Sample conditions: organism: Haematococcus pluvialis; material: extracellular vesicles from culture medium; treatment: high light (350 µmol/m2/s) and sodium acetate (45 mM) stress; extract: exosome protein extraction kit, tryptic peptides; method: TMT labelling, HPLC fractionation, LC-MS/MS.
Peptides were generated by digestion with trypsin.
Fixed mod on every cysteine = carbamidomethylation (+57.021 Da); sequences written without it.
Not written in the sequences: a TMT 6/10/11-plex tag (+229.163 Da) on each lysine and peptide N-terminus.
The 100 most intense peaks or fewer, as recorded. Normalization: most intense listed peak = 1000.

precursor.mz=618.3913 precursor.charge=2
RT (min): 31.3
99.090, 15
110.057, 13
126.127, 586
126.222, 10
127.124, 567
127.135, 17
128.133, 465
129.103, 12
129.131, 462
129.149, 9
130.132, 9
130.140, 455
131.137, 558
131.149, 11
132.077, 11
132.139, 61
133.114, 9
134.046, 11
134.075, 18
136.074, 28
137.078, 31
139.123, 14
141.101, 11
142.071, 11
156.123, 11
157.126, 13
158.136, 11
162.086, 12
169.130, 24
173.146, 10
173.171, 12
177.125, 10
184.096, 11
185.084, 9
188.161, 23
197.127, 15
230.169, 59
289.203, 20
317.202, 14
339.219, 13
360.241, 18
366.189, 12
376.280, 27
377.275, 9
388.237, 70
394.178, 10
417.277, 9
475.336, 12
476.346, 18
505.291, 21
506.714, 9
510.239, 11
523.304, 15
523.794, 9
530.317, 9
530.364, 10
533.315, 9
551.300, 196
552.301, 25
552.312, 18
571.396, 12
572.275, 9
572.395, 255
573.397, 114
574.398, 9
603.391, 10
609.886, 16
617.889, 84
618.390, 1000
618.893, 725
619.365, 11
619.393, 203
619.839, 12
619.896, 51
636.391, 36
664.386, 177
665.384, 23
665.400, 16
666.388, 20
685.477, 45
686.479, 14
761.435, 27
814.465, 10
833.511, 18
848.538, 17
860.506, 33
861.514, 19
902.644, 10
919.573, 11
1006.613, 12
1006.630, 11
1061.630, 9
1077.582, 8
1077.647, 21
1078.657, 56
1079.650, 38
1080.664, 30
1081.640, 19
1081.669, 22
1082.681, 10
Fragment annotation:
376.28: y1 +K
475.34: y2 +V
572.40: y3 +P
685.48: y4 +I
848.54: y5 +Y
919.57: y6 +A
317.20: b1 +S
388.24: b2 +A
551.30: b3 +Y
664.39: b4 +I
761.44: b5 +P
860.51: b6 +V
289.20: a1
360.24: a2
523.30: a3
636.39: a4
618.39: p++
197.13: int(PV)
136.07: immonium Y
230.17: tag ion
126.13: reporter
127.12: reporter
127.14: reporter
128.13: reporter
129.13: reporter
130.13: reporter
130.14: reporter
131.14: reporter
131.15: reporter
132.14: reporter isotope
552.30: b3 isotope
573.40: y3 isotope
574.40: y3 2nd isotope
618.89: p++ isotope
619.39: p++ 2nd isotope
619.90: p++ 3rd isotope
665.38: b4 isotope
666.39: b4 2nd isotope
686.48: y4 isotope
861.51: b6 isotope
Likeliest peptide: SAYIPVK
Estimated confidence: 99%
PTMs: only the fixed ones
Calculated mass: 1234.7691 Da
Mass error: -0.9 ppm